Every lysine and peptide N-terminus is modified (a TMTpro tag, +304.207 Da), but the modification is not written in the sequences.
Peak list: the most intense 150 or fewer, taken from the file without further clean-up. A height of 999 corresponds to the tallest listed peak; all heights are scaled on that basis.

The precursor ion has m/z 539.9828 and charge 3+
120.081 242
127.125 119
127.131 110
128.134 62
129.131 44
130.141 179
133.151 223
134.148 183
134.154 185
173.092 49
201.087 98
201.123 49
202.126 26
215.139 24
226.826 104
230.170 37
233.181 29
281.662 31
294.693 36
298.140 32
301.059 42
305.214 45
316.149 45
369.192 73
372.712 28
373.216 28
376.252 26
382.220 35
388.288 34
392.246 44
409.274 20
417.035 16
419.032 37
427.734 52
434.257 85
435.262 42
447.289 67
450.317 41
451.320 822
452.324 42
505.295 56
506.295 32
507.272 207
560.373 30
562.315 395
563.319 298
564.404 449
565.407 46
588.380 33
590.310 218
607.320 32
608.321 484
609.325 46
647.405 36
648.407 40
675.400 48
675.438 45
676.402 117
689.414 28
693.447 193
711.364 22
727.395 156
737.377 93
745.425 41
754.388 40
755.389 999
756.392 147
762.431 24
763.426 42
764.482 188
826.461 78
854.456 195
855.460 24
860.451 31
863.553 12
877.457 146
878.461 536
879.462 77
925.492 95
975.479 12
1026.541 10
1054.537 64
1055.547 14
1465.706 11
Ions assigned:
m/z 451.320: y1
m/z 564.404: y2
m/z 693.447: y3
m/z 764.482: y4
m/z 863.553: y5
m/z 392.246: b1
m/z 507.272: b2
m/z 608.321: b3
m/z 755.389: b4
m/z 854.456: b5
m/z 925.492: b6
m/z 1054.537: b7
m/z 675.438: y3-H2O
m/z 590.310: b3-H2O
m/z 737.377: b4-H2O
m/z 727.395: a4
m/z 826.461: a5
m/z 1026.541: a7
m/z 173.092: int. AE-CO
m/z 201.087: int. AE
m/z 120.081: immonium F
m/z 305.214: whole tag
m/z 127.125: tag reporter
m/z 127.131: tag reporter
m/z 128.134: tag reporter
m/z 129.131: tag reporter
m/z 130.141: tag reporter
m/z 133.151: tag reporter
m/z 134.148: tag reporter
m/z 134.154: tag reporter
m/z 452.324: y1 isotope
m/z 565.407: y2 isotope
m/z 609.325: b3 isotope
m/z 756.392: b4 isotope
m/z 855.460: b5 isotope
m/z 1055.547: b7 isotope
Proposed peptides:
* SN[Deamidated]TFVAELK (high)
Formula: C61[13C]14H122N12[15N]4O22
Monoisotopic mass: 1616.9271 Da
Mass error: -0.3 ppm
Explained intensity: 66%
Bonds covered: 8 of 8
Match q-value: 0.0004
Order taken from the database: none

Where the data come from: Digestion enzyme: trypsin. Recorded on Orbitrap Fusion Lumos.